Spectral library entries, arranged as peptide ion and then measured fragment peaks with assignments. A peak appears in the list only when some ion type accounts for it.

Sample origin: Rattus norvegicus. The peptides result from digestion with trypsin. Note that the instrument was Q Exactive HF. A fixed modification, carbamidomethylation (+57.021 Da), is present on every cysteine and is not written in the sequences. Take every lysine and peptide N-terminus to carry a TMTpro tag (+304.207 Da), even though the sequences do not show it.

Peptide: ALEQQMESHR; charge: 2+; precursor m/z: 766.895
110.071 5 imm. H
175.119 10 y1
295.151 2 y2-NH3
305.214 3 intact tag
312.178 2 y2
348.257 2 a1
376.252 6 b1
399.210 7 y3
489.336 2 b2
618.377 3 b3
659.295 1 y5
746.436 3 b4
757.889 2 precursor-H2O++
758.381 7 precursor-NH3++
787.353 2 y6
874.495 3 b5
898.383 2 y7-NH3
915.410 7 y7
1044.456 4 y8
1134.580 4 b7
1157.537 7 y9
1221.614 2 b8
1532.781 100 precursor
Est. probability: 0.99